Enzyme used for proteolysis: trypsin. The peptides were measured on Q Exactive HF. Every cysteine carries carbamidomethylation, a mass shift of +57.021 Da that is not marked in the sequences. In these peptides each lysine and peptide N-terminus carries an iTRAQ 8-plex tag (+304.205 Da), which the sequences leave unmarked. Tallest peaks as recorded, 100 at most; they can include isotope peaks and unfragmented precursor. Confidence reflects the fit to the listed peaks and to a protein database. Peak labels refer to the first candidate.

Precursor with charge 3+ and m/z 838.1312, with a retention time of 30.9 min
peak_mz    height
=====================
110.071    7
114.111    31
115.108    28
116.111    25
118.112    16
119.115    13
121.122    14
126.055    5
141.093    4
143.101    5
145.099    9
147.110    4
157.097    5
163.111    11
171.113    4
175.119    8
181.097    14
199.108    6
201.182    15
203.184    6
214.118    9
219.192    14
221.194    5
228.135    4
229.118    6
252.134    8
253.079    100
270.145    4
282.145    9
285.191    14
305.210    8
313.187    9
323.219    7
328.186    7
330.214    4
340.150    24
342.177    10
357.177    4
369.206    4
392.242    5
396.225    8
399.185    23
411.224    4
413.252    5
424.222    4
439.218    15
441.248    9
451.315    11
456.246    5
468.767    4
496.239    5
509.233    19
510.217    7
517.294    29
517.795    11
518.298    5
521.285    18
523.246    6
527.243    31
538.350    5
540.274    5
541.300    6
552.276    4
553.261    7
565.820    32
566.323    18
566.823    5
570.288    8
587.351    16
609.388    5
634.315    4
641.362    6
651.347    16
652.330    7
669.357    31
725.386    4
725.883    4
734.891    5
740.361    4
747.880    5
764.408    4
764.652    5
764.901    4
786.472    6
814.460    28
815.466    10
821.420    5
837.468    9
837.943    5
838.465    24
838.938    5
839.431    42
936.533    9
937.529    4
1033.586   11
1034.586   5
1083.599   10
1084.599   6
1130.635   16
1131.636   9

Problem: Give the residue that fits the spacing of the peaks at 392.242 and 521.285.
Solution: The step is 129.043; glutamate (E) has residue mass 129.043 and matches it.

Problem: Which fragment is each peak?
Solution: 451.315: y1 +K | 538.350: y2 +S | 609.388: y3 +A | 936.533: y6 +PTE | 468.767: y6^2 | 1033.586: y7 +P | 517.294: y7^2 | 1130.635: y8 +P | 565.820: y8^2 | 392.242: b1 +S | 521.285: b2 +E | 814.460: b5 +PPV | 1083.599: b8 +PTA | 252.134: internal PTA-H2O | 270.145: internal PTA | 399.185: internal PTEA | 496.239: internal PPTEA | 305.210: cleaved tag | 114.111: reporter ion | 115.108: reporter ion | 116.111: reporter ion | 118.112: reporter ion | 119.115: reporter ion | 121.122: reporter ion | 517.795: y7^2 M+1 | 518.298: y7^2 M+2 | 566.323: y8^2 M+1 | 566.823: y8^2 M+2 | 815.466: b5 M+1 | 937.529: y6 M+1 | 1034.586: y7 M+1 | 1084.599: b8 M+1 | 1131.636: y8 M+1

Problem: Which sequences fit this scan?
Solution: SEPPVPTAPTTPPPTEASK
Conf.: 99%